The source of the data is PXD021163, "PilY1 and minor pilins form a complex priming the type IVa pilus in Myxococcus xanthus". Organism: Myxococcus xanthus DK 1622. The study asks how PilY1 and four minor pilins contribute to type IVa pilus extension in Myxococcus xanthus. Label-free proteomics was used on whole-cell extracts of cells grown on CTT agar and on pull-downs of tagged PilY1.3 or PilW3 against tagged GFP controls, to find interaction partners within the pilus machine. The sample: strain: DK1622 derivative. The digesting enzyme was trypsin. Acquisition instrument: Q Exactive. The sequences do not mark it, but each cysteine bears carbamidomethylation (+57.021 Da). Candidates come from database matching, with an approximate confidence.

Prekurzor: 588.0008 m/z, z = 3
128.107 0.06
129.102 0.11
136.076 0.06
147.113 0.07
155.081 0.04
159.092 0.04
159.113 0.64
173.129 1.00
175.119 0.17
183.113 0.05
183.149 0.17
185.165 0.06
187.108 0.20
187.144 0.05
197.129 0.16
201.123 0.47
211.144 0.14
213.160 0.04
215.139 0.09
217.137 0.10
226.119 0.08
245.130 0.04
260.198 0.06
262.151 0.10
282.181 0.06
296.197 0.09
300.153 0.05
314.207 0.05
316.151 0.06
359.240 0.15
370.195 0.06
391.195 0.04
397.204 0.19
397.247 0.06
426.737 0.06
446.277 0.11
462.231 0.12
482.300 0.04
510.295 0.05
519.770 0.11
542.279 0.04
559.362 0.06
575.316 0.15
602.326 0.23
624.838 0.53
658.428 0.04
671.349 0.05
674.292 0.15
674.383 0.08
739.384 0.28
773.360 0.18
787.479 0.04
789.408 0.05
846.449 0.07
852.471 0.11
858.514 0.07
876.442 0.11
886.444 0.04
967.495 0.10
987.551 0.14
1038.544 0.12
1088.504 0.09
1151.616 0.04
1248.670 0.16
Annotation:
* 175.119 = y1
* 359.240 = y3
* 602.326 = y6
* 739.384 = y7
* 370.195 = y7++
* 852.471 = y8
* 426.737 = y8++
* 967.495 = y9
* 519.770 = y10++
* 1151.616 = y11
* 1248.670 = y12
* 624.838 = y12++
* 201.123 = b2
* 314.207 = b3
* 183.113 = b2-H2O
* 296.197 = b3-H2O
* 397.247 = b4-H2O
* 173.129 = a2
* 183.149 = internal-PL-CO
* 185.165 = internal-VI-CO
* 187.144 = internal-IT-CO
* 197.129 = internal-VP
* 211.144 = internal-PL
* 213.160 = internal-VI
* 215.139 = internal-IT
* 282.181 = internal-PLA
* 510.295 = internal-PLADI
First choice: TVITVPLADIHGADALR
Conf.: almost certain, 99%
Modified residues: none | Elemental formula: C78H132N22O24 | Calculated mass: 1760.9785 Da | Explained intensity: 55% | Cleavages seen: 11 of 16 | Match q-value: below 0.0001 | Organism: Myxococcus xanthus | Observed mass: 1760.981 Da
Looks chimeric with: CRDLEVLSDVIAESR [z=3] - y2 262.151, y3 391.195, y4 462.231, y5 575.316, b5 674.292, y6 674.383, b6 773.360, y7 789.408, y8 876.442, b7 886.444, b9 1088.504